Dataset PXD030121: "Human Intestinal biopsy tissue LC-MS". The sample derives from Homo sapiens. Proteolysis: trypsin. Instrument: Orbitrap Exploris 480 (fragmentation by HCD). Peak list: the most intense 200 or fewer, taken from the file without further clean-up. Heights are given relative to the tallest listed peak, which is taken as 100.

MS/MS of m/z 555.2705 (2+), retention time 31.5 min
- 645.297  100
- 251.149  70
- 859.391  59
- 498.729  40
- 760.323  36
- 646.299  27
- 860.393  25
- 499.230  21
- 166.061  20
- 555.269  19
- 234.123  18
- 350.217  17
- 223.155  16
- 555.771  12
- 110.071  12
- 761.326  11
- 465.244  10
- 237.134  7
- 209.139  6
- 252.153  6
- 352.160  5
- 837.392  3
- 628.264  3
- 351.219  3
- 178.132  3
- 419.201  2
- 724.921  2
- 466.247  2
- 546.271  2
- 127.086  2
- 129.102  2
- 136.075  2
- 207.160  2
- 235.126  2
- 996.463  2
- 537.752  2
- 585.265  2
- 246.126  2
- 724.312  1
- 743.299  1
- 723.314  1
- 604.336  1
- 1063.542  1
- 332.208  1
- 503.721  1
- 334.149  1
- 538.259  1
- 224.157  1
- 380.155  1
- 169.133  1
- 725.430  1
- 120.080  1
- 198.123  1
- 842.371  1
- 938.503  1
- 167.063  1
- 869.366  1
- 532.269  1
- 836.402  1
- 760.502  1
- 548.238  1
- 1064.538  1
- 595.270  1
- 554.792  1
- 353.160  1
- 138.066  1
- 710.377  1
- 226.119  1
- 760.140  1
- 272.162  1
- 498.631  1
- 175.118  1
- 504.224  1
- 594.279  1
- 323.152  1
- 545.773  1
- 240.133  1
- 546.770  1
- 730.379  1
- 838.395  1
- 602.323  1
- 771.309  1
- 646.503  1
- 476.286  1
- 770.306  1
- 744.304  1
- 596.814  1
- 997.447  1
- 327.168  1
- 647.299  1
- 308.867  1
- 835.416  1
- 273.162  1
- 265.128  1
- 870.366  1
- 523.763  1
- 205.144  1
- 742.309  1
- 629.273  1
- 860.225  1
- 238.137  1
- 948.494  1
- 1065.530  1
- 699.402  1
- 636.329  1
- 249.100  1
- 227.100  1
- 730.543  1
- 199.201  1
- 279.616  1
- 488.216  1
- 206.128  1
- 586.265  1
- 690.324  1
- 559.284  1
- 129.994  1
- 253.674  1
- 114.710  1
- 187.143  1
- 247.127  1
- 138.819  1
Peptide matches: {"LHVDPEN[Ammonia-loss]FR": "70%"}
Marked peaks:
ion	m/z
imm(H)	110.071
imm(F)	120.080
y1	175.118
int(HV-CO)	209.139
a2	223.155
a2 M+1	224.157
int(PE)	227.100
int(HV)	237.134
int(HV) M+1	238.137
b2	251.149
b2 M+1	252.153
y5^2+	323.152
b3-H2O	332.208
b3	350.217
b3 M+1	351.219
int(HVD)	352.160
int(HVD) M+1	353.160
y3	419.201
b4	465.244
b4 M+1	466.247
y8^2+	498.729
y8^2+ M+1	499.230
prec-H2O^2+	546.271
prec-H2O^2+ M+1	546.770
prec^2+	555.269
prec^2+ M+1	555.771
y5-NH3	628.264
y5-NH3 M+1	629.273
y5	645.297
y5 M+1	646.299
y5 M+2	647.299
y6-H2O	742.309
y6-NH3	743.299
y6-NH3 M+1	744.304
y6	760.323
y6 M+1	761.326
y7-NH3	842.371
y7	859.391
y7 M+1	860.393